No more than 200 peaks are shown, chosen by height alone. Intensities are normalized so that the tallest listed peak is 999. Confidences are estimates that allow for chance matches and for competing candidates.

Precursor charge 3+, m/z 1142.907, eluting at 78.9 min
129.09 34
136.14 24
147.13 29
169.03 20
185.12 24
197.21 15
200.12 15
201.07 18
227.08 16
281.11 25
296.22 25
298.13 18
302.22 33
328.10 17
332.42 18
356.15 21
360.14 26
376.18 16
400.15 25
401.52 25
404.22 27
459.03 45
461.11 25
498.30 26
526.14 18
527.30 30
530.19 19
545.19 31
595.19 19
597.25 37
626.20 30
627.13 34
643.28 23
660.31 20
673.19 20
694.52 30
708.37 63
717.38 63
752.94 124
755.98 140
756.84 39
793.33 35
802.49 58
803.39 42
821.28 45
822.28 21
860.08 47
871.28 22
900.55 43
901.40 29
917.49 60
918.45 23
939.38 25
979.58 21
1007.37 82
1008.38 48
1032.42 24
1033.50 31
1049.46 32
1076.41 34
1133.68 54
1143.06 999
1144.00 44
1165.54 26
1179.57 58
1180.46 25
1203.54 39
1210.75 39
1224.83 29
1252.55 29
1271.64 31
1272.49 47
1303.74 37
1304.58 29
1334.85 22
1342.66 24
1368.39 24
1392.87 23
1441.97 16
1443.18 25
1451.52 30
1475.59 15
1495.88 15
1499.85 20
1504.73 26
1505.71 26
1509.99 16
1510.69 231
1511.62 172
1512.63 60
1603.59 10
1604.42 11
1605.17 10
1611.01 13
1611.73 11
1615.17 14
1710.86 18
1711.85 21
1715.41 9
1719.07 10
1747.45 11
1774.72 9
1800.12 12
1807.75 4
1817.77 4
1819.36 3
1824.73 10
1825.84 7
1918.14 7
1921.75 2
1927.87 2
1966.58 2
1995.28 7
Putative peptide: KTAEDYLGEPVTEAVITVPAYFN[Deamidated]DAQRQATK (80%); or KTAEDYLGEPVTEAVITVPAYFNDAQ[Deamidated]RQATK (10%); or KTAEDYLGEPVTEAVITVPAYFNDAQRQ[Deamidated]ATK (5%)
The site of the modification is ambiguous.
Fragment matches under the best match:
1510.69 → y13
1511.62 → y13 M+1
755.98 → y13++
752.94 → b14++
1007.37 → b9 or b19++
717.38 → b13++
917.49 → y8
1179.57 → y10
821.28 → b7
1203.54 → b11
1210.75 → y22++
1303.74 → y24++
129.09 → y1-H2O
545.19 → b5
527.30 → b5-H2O
147.13 → y1
1504.73 → b14
1505.71 → b14 M+1
1180.46 → y10 M+1
136.14 → Imm-Y
1032.42 → y9
1342.66 → y11
918.45 → y8 M+1
822.28 → b7 M+1
1711.85 → y15 M+1
1710.86 → y15
1441.97 → y26++
1817.77 → b17

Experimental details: The digest was prepared with trypsin. Recorded with HCD fragmentation (instrument: Orbitrap Fusion). Low-resolution MS/MS; allow 0.5 m/z on fragment masses.